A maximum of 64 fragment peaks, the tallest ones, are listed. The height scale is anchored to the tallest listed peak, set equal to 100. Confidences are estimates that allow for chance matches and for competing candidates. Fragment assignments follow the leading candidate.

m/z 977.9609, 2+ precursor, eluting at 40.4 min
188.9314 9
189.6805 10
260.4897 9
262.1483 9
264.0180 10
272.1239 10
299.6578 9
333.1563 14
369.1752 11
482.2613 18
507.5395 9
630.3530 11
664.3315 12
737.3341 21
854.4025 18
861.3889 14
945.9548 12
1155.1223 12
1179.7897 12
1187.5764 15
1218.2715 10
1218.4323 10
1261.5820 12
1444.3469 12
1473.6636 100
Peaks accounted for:
- b3, 272.1239
- b4, 369.1752
- b5, 482.2613
- y14^2, 737.3341
- y8, 861.3889
- y12, 1261.5820
- y14, 1473.6636
Likeliest peptide: VGDPLPDTDALMEGSPGQR, 0.90
Mods: none
Formula: C81H131N23O31S
Calculated monoisotopic mass: 1953.9102 Da
From protein: Redoxin domain-containing protein (CTHT_0017520, G0S2K2)
Position in protein: 44-62
Species: Chaetomium thermophilum
Measured neutral mass: 1953.907 Da
Stretches of unproven order: V1-D3, P6-D7, T8-L11, M12-R19

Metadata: Species of origin: Thermochaetoides thermophila. For digestion, trypsin was used. Instrument = Orbitrap Fusion Lumos; fragmentation = HCD.